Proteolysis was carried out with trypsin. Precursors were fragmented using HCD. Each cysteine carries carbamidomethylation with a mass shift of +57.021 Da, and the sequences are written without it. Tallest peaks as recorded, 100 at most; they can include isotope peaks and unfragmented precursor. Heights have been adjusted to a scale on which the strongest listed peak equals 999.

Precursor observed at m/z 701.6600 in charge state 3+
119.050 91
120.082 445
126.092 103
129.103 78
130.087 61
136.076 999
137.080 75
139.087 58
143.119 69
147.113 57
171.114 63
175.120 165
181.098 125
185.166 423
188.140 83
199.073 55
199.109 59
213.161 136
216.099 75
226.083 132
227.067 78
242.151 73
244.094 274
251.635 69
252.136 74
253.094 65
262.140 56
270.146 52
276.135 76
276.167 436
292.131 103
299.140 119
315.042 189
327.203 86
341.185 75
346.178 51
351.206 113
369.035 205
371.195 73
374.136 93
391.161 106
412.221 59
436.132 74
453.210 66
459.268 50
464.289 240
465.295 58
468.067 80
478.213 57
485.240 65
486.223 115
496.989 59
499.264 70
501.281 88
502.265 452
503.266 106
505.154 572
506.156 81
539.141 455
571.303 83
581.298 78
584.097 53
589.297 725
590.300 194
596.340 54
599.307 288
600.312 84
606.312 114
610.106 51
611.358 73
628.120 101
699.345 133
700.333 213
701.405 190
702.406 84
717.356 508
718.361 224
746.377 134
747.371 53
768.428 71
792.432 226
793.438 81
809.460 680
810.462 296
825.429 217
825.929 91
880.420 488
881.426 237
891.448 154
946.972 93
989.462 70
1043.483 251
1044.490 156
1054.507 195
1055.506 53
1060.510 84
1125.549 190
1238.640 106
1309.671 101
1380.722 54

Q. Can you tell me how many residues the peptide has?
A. 17 residues long.

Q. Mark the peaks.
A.
y1 +R	175.120
y2 +T	276.167
y4 +PE	502.265
y4 2+	251.635
y5 +S	589.297
y6 +Q	717.356
y7 +Y	880.420
y8 +Y	1043.483
b1 +(+42.01)-K	171.114
b2 +A	242.151
b3 +E	371.195
b4 +D	486.223
b5 +L	599.307
b6 +F	746.377
b8 +QD	989.462
y4-NH3	485.240
y6-H2O	699.345
b5-H2O	581.298
a1	143.119
QS internal	216.099
QD internal	244.094
FQ internal	276.135
YQ internal	292.131
FQD internal	391.161
imm F	120.082
imm Y	136.076
imm Y 13C	137.080
y4 13C	503.266
y5 13C	590.300
b5 13C	600.312
y6 13C	718.361
y7 13C	881.426
y8 13C	1044.490

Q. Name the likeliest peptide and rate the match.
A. (+42.01)-KAEDLFQDAYYQSPETR
Conf.: confident, 99%

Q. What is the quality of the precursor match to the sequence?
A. Calc. m/z 701.6604, error -0.5 ppm.

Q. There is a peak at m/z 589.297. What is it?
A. The peak at m/z 589.297 belongs to y5, i.e. the last 5 residues (SPETR), charge 1+.

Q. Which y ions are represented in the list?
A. y1, y2, y4, y5, y6, y7 and y8.